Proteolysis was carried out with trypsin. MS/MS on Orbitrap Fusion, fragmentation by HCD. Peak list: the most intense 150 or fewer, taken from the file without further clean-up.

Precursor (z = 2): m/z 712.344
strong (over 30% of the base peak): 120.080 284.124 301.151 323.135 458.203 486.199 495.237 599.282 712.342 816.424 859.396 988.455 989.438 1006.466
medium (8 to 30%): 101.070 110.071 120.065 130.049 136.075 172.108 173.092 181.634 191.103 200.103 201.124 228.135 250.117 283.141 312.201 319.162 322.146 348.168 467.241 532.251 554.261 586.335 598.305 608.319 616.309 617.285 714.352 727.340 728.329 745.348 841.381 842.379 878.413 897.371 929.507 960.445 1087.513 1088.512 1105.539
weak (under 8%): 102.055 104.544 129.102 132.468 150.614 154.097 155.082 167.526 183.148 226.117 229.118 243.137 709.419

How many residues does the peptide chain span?
Peptide length = 12 residues.

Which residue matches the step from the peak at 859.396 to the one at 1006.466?
The gap equals 147.070 and corresponds to phenylalanine (F), which has a residue mass of 147.068.

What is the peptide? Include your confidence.
QPNYLENFVQAT (confidence 99%)

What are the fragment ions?
101.070 (a1) | 102.055 (y1-H2O) | 120.065 (y1) | 120.080 (imm(F)) | 136.075 (imm(Y)) | 172.108 (internal QA-CO) | 173.092 (y2-H2O) | 191.103 (y2) | 200.103 (internal QA) | 226.117 (b2) | 228.135 (internal VQ) | 301.151 (y3-H2O) | 319.162 (y3) | 322.146 (b3-H2O) | 323.135 (b3-NH3) | 486.199 (b4-NH3) | 598.305 (b5-H2O) | 599.282 (b5-NH3) | 616.309 (b5) | 727.340 (b6-H2O) | 728.329 (b6-NH3) | 745.348 (b6) | 841.381 (b7-H2O) | 842.379 (b7-H2O isotope) | 859.396 (b7) | 988.455 (b8-H2O) | 989.438 (b8-NH3) | 1006.466 (b8) | 1087.513 (b9-H2O) | 1088.512 (b9-H2O isotope) | 1105.539 (b9)

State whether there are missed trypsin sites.
No missed sites.

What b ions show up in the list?
b2, b5, b6, b7, b8 and b9.